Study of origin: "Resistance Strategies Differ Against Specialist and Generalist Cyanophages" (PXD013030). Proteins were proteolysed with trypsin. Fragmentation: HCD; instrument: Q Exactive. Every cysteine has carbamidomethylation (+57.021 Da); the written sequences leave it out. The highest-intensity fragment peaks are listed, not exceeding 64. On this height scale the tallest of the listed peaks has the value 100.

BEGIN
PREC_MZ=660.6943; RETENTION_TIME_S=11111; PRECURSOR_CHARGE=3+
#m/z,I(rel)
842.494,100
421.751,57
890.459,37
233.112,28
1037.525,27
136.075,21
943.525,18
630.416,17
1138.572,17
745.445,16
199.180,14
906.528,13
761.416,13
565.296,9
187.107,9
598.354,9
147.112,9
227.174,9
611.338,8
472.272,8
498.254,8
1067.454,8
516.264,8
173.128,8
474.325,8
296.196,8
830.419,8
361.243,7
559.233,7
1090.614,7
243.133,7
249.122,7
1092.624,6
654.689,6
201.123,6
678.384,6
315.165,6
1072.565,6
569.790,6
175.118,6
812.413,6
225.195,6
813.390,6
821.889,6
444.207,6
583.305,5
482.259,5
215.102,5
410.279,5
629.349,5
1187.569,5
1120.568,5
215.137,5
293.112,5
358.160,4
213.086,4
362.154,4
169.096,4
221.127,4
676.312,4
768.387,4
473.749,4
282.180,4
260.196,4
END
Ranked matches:
1. KPALSTYEFTPDGVLTIK 99%
Mods: none | Chemical formula: C92H146N20O28 | Calculated monoisotopic mass: 1979.0615 Da | Cleavages seen: 12 of 17 | Observed mass: 1979.061 Da
Fragment ions: y8 = 842.49, y8++ = 421.75, b8 = 890.46, b9 = 1037.53, Imm-Y = 136.08, y6 = 630.42, b10 = 1138.57, y7 = 745.45, b7 = 761.42, b6 = 598.35, y1 = 147.11, y9++ = 472.27, LS-CO internal = 173.13, y4 = 474.33, y3 = 361.24, y10 = 1090.61, FT internal = 249.12, prec-H2O+++ = 654.69, LS internal = 201.12, b10++ = 569.79, PDGVLT internal = 583.31, PDGVL internal = 482.26, b4 = 410.28, b10-H2O = 1120.57, LT internal = 215.14, YE internal = 293.11, PD internal = 213.09, PA internal = 169.10, FT-CO internal = 221.13, PAL internal = 282.18, y2 = 260.20